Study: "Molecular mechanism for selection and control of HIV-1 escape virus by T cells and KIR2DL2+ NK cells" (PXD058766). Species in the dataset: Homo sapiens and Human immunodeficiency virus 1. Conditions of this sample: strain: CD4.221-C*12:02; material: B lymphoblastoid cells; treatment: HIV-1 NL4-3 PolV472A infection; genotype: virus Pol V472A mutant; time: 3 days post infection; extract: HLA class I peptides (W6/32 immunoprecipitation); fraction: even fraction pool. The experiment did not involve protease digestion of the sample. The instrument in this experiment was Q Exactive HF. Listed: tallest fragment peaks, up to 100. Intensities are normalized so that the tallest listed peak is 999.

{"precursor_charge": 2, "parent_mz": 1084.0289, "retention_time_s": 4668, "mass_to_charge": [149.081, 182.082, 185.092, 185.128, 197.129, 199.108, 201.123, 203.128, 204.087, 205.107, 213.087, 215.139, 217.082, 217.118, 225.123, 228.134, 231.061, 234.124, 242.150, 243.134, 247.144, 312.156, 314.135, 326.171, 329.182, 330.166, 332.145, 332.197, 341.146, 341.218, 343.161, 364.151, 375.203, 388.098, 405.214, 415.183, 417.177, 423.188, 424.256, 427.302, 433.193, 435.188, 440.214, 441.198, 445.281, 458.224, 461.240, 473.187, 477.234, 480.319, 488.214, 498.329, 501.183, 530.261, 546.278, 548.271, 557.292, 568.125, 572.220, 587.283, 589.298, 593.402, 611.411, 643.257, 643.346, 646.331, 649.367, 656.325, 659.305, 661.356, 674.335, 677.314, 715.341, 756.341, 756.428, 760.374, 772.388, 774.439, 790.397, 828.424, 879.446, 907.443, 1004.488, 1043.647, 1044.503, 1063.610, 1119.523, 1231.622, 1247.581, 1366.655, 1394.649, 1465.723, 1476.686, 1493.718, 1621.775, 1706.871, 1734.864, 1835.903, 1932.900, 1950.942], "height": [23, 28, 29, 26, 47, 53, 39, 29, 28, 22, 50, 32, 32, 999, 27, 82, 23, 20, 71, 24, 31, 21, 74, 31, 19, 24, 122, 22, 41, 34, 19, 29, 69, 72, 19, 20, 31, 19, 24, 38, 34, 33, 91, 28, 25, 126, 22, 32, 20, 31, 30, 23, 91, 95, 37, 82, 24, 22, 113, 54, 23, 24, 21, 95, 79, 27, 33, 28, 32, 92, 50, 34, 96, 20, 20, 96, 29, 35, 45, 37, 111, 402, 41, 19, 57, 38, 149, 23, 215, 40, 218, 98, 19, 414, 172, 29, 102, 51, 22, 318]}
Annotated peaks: y2 (217.118), b12 (1493.718), b7 (907.443), b16 (1950.942), b11 (1394.649), b10 (1247.581), b13 (1621.775), b9 (1119.523), internal QITD (458.224), y3 (332.145), a7 (879.446), b14 (1734.864), a12 (1465.723), internal PDQFVQ (715.341), b6 (760.374), internal LN (228.134), y3-H2O (314.135), internal QI (242.150), internal QFV (375.203), internal PDQFV (587.283), y2-H2O (199.108), b15 (1835.903), internal PD (213.087), y6 (674.335), internal IT-H2O (197.129), b8 (1004.488), internal PDQ (341.146), a11 (1366.655), y5 (546.278), y4 (433.193), internal VQI (341.218), internal TD (217.082), internal IT (215.139), internal FV (247.144), internal FPDQ (488.214), a14 (1706.871), internal PD-CO (185.092), y6-H2O (656.325), b5 (646.331), internal ITD (330.166), internal ITD-H2O (312.156), y4-H2O (415.183), b12-NH3 (1476.686), internal DLN (343.161)
Assignment: FDLNRNFPDQFVQITDPT (very strong, 99%)
Mass error: +2.3 ppm
Intensity explained: 70%
Bond coverage: 12 of 17
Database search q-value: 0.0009
Source protein: Carboxypeptidase D (CPD, O75976)
Position in protein: 631-648
Residues whose order the peaks leave open: F1-R5, P17-T18